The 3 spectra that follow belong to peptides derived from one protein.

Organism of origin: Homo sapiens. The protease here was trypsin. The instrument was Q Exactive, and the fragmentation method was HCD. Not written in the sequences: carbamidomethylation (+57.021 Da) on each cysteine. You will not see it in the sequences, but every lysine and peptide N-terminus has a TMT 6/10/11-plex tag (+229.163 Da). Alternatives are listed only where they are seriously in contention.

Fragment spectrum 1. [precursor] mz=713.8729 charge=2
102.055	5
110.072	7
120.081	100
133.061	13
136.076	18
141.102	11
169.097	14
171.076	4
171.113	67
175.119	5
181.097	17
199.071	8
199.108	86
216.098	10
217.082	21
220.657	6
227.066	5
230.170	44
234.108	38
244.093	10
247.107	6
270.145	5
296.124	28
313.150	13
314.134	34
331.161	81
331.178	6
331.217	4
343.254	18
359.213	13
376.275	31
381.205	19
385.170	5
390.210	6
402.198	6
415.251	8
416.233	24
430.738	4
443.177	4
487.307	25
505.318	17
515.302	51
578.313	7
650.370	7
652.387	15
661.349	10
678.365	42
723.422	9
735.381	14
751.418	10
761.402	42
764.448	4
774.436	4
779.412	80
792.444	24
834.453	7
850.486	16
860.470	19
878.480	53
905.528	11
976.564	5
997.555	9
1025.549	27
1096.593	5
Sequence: EGVYTVFAPTN
Probability: 99%
Not ruled out: none
Identified fragments: 102.06 imm E, 120.08 imm F, 133.06 y1, 136.08 imm Y, 141.10 internal AP-CO, 169.10 internal AP, 171.11 internal PT-CO, 181.10 internal PT-H2O, 199.11 internal PT, 216.10 y2-H2O, 217.08 y2-NH3, 230.17 intact tag, 234.11 y2, 270.15 internal APT, 313.15 y3-H2O, 314.13 y3-NH3, 331.16 y3, 331.22 a1, 359.21 b1, 385.17 y4-NH3, 402.20 y4, 416.23 b2, 487.31 a3, 515.30 b3, 650.37 a4, 678.37 b4, 751.42 a5, 761.40 b5-H2O, 779.41 b5, 850.49 a6, 860.47 b6-H2O, 878.48 b6, 997.56 a7, 1025.55 b7, 1096.59 b8

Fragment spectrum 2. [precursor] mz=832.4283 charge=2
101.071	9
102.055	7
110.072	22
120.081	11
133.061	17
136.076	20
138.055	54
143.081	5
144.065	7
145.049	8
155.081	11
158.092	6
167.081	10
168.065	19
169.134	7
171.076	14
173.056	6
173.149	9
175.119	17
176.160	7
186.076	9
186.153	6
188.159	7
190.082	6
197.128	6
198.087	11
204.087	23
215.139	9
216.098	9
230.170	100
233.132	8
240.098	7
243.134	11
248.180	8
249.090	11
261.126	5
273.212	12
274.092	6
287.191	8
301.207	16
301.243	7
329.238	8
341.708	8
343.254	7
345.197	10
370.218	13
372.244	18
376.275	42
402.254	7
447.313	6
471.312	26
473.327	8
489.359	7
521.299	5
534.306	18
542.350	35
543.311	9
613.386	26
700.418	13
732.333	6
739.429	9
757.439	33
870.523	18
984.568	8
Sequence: AAVAASGLNTM(ox)LEGN
Probability: 99%
Not ruled out: none
Identified fragments: 102.06 imm E, 133.06 y1, 173.06 y2-NH3, 190.08 y2, 198.09 internal ASG-H2O, 216.10 internal ASG, 230.17 intact tag, 273.21 a1, 301.21 b1, 372.24 b2, 471.31 b3, 542.35 b4, 613.39 b5, 700.42 b6, 739.43 b7-H2O, 757.44 b7, 870.52 b8, 984.57 b9

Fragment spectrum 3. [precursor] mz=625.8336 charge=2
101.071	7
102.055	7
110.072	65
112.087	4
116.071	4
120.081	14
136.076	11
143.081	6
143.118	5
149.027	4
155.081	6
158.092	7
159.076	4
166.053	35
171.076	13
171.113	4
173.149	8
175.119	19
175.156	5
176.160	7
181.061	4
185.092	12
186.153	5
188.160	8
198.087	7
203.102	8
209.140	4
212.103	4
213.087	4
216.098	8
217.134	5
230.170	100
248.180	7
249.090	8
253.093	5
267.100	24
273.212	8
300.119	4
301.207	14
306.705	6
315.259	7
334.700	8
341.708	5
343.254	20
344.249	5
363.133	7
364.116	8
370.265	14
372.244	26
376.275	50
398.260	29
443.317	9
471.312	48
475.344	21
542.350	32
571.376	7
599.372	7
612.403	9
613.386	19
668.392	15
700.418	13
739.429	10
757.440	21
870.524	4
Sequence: AAVAASGLNTM(ox)
Probability: 99%
Not ruled out: none
Identified fragments: 102.06 y1-CH4SO, 166.05 y1, 198.09 internal ASG-H2O, 203.10 y2-CH4SO, 216.10 internal ASG, 230.17 intact tag, 249.09 y2-H2O, 267.10 y2, 273.21 a1, 301.21 b1, 344.25 a2, 363.13 y3-H2O, 364.12 y3-NH3, 372.24 b2, 443.32 a3, 471.31 b3, 542.35 b4, 613.39 b5, 700.42 b6, 739.43 b7-H2O, 757.44 b7, 870.52 b8

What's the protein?
Transforming growth factor-beta-induced protein ig-h3 (TGFBI, Q15582).

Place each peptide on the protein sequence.
AAVAASGLNTM (258-268), AAVAASGLNTMLEGN (258-272), EGVYTVFAPTN (534-544).

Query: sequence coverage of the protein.
Of 683 residues, they cover 26 (4%).